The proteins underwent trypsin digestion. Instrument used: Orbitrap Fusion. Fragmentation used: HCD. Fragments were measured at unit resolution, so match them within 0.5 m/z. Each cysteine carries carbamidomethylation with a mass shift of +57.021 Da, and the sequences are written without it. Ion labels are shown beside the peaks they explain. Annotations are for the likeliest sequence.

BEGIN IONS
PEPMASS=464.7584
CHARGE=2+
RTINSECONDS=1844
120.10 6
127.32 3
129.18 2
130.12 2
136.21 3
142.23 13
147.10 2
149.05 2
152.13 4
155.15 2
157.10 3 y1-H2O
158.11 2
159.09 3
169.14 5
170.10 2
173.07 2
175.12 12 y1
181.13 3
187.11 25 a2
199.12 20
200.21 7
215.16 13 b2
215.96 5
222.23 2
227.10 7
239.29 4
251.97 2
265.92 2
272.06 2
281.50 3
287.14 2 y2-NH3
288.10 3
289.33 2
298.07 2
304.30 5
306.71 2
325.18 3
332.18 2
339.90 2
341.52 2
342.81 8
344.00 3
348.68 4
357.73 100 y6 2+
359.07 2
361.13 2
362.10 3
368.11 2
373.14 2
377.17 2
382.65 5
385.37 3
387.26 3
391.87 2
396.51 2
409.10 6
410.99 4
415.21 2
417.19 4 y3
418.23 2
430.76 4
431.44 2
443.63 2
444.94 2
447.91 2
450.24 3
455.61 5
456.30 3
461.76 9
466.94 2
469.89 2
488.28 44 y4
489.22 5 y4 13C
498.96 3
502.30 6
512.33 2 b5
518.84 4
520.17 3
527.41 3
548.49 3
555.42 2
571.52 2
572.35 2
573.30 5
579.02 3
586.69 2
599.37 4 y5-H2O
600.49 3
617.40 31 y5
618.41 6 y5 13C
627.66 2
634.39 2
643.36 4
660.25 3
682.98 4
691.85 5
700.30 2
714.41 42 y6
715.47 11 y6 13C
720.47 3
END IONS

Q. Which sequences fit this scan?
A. LTPEAIER, probability 99%

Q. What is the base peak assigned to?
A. Assignment for m/z 357.73: y6 2+, i.e. the last 6 residues (PEAIER), charge 2+.

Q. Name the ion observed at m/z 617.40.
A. The ion observed at m/z 617.40 is y5. It represents the last 5 residues (EAIER), charge 1+.